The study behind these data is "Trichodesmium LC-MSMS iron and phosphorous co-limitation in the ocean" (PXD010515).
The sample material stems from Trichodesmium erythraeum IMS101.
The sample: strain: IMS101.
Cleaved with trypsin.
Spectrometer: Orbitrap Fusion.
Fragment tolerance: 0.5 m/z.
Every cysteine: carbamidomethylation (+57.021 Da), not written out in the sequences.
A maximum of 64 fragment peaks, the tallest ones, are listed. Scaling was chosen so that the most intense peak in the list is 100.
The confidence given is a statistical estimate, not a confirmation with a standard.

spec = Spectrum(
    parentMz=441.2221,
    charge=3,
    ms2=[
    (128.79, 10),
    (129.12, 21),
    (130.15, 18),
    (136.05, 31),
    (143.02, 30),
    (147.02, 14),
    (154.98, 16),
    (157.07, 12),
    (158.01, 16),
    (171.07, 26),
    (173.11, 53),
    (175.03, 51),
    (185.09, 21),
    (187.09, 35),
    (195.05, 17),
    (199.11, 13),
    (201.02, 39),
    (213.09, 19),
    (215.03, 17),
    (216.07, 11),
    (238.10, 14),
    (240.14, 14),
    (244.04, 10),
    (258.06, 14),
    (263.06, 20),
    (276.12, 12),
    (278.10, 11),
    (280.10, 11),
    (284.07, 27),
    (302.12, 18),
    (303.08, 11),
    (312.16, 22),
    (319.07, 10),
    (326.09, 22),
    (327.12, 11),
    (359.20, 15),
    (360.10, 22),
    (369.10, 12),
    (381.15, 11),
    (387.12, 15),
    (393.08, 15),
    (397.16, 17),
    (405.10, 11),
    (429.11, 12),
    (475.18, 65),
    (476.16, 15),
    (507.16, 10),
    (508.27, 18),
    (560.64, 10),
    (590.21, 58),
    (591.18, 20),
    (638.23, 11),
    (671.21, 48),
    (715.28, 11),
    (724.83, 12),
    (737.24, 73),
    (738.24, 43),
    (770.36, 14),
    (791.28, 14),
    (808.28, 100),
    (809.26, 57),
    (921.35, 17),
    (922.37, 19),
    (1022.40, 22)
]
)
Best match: VAETLAFDYHR - 99%
Chemical formula: C60H88N16O18 | Share of listed intensity explained: 53% | Cleavages seen: 9 of 10 | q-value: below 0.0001 | From protein: UDP-glucuronate decarboxylase (Tery_2478, Q111Y7) | Location: 485-495 | Protein's organism: Trichodesmium erythraeum | Order not shown by the fragments: V1-A2
Peak labels: imm. Y at 136.05, a2 at 143.02, y1-NH3 at 158.01, b2 at 171.07, y1 at 175.03, b4(2+) at 201.02, y3(2+) at 238.10, b5(2+) at 258.06, b6-H2O(2+) at 284.07, y2 at 312.16, y5(2+) at 369.10, y6(2+) at 405.10, y3 at 475.18, y3 13C at 476.16, y4 at 590.21, y4 13C at 591.18, y5 at 737.24, y5 13C at 738.24, y6-NH3 at 791.28, y6 at 808.28, y6 13C at 809.26, y7 at 921.35, y8 at 1022.40